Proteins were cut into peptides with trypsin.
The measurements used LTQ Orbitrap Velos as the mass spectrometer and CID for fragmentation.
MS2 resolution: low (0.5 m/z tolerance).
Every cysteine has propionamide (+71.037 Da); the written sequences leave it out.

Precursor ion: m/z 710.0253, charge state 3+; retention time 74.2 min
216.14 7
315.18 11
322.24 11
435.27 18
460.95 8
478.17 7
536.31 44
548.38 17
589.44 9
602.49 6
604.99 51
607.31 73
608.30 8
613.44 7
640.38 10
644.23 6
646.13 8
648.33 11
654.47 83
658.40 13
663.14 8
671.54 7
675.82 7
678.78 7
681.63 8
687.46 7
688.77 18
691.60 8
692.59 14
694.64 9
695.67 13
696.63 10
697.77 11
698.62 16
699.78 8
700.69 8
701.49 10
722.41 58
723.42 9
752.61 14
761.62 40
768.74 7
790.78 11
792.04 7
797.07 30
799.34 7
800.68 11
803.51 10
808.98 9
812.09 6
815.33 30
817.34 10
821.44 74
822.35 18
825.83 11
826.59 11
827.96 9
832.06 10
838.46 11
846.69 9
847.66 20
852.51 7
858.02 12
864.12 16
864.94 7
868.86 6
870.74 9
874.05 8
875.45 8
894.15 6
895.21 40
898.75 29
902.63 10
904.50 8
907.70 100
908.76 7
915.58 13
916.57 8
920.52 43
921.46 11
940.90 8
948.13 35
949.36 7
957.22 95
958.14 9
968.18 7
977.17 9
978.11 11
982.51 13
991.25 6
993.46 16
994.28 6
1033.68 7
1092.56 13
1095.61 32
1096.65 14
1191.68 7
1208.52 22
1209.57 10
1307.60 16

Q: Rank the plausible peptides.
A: SQVYEPDYLIVVDATLM[Oxidation]R
Assignment confidence: 0.99
Alternative assignments: none close

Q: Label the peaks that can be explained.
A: b2+ at 216.14 | b3+ at 315.18 | y2+ at 322.24 | y3+ at 435.27 | y8++ at 460.95 | b4+ at 478.17 | y4+ at 536.31 | b9++ at 548.38 | b10++ at 604.99 | y5+ or b5+ at 607.31 | b11++ at 654.47 | y6+ at 722.41 | y6+ 13C at 723.42 | b13-H2O++ or y13-H2O++ at 752.61 | y13++ or b13++ at 761.62 | b14++ at 797.07 | y7+ at 821.44 | y7+ 13C at 822.35 | y14++ at 825.83 | b15-H2O++ at 838.46 | b15++ at 847.66 | b16-H2O++ at 895.21 | y15++ at 907.70 | y8+ at 920.52 | y8+ 13C at 921.46 | y16-H2O++ at 948.13 | y16++ at 957.22 | b8+ at 982.51 | y9+ at 1033.68 | b9+ at 1095.61 | b9+ 13C at 1096.65 | b10+ at 1208.52 | b10+ 13C at 1209.57 | b11+ at 1307.60

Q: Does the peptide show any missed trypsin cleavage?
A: It has none.